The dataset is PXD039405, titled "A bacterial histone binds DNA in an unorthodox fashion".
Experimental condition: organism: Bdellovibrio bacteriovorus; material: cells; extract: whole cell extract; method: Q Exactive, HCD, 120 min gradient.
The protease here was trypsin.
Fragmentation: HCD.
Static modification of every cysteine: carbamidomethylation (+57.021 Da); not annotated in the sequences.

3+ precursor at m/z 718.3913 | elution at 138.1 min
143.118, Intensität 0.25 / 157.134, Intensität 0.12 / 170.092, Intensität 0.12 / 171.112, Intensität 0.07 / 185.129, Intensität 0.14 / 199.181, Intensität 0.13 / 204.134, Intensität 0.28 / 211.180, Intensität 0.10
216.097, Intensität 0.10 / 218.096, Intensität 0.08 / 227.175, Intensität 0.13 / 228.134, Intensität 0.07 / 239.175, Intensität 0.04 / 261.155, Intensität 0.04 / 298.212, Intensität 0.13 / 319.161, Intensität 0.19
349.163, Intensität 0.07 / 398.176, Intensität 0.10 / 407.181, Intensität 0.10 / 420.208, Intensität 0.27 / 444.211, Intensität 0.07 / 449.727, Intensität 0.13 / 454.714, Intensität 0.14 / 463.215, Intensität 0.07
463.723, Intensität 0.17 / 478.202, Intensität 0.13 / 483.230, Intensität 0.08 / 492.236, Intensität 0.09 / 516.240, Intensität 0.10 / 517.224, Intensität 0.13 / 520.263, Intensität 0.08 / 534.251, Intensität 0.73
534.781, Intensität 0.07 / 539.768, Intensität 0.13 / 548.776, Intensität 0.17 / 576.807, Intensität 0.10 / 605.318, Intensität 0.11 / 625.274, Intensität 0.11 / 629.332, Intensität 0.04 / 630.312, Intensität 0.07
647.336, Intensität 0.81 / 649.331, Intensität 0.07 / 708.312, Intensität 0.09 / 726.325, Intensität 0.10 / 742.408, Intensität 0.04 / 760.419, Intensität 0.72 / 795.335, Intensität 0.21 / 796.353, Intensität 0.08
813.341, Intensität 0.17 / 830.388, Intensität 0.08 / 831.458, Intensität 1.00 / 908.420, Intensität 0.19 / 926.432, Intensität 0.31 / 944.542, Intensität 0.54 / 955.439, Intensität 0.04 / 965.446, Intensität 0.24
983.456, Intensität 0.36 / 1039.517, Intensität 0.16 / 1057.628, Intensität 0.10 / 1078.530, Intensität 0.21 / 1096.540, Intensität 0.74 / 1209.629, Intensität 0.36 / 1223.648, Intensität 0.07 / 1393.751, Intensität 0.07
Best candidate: GIPGGHEFTSLILAILNTDGK 99%
Calculated mass: 2152.1528 Da
Precursor error: -0.3 ppm
Bonds covered: 11 of 20
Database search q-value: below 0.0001
Observed mass: 2152.152 Da
Matched peaks:
143.118, Intensität 0.25 [a2] / 157.134, Intensität 0.12 [internal LA-CO] / 170.092, Intensität 0.12 [?] / 171.112, Intensität 0.07 [b2] / 185.129, Intensität 0.14 [internal LA] / 199.181, Intensität 0.13 [internal LI-CO] / 204.134, Intensität 0.28 [y2] / 211.180, Intensität 0.10 [?]
216.097, Intensität 0.10 [internal NT] / 218.096, Intensität 0.08 [?] / 227.175, Intensität 0.13 [internal LI] / 228.134, Intensität 0.07 [internal LN] / 239.175, Intensität 0.04 [?] / 261.155, Intensität 0.04 [?] / 298.212, Intensität 0.13 [internal ILA] / 319.161, Intensität 0.19 [y3]
349.163, Intensität 0.07 [internal PGGH] / 398.176, Intensität 0.10 [?] / 407.181, Intensität 0.10 [?] / 420.208, Intensität 0.27 [y4] / 444.211, Intensität 0.07 [internal LNTD] / 449.727, Intensität 0.13 [?] / 454.714, Intensität 0.14 [?] / 463.215, Intensität 0.07 [?]
463.723, Intensität 0.17 [?] / 478.202, Intensität 0.13 [internal PGGHE] / 483.230, Intensität 0.08 [b10-H2O++] / 492.236, Intensität 0.09 [b10++] / 516.240, Intensität 0.10 [y5-H2O] / 517.224, Intensität 0.13 [y5-NH3] / 520.263, Intensität 0.08 [?] / 534.251, Intensität 0.73 [y5]
534.781, Intensität 0.07 [?] / 539.768, Intensität 0.13 [b11-H2O++] / 548.776, Intensität 0.17 [b11++] / 576.807, Intensität 0.10 [?] / 605.318, Intensität 0.11 [b12++] / 625.274, Intensität 0.11 [internal PGGHEF] / 629.332, Intensität 0.04 [y6-H2O] / 630.312, Intensität 0.07 [?]
647.336, Intensität 0.81 [y6] / 649.331, Intensität 0.07 [?] / 708.312, Intensität 0.09 [?] / 726.325, Intensität 0.10 [?] / 742.408, Intensität 0.04 [y7-H2O] / 760.419, Intensität 0.72 [y7] / 795.335, Intensität 0.21 [?] / 796.353, Intensität 0.08 [?]
813.341, Intensität 0.17 [?] / 830.388, Intensität 0.08 [?] / 831.458, Intensität 1.00 [y8] / 908.420, Intensität 0.19 [?] / 926.432, Intensität 0.31 [?] / 944.542, Intensität 0.54 [y9] / 955.439, Intensität 0.04 [?] / 965.446, Intensität 0.24 [b10-H2O]
983.456, Intensität 0.36 [b10] / 1039.517, Intensität 0.16 [?] / 1057.628, Intensität 0.10 [y10] / 1078.530, Intensität 0.21 [b11-H2O] / 1096.540, Intensität 0.74 [b11] / 1209.629, Intensität 0.36 [b12] / 1223.648, Intensität 0.07 [?] / 1393.751, Intensität 0.07 [b14]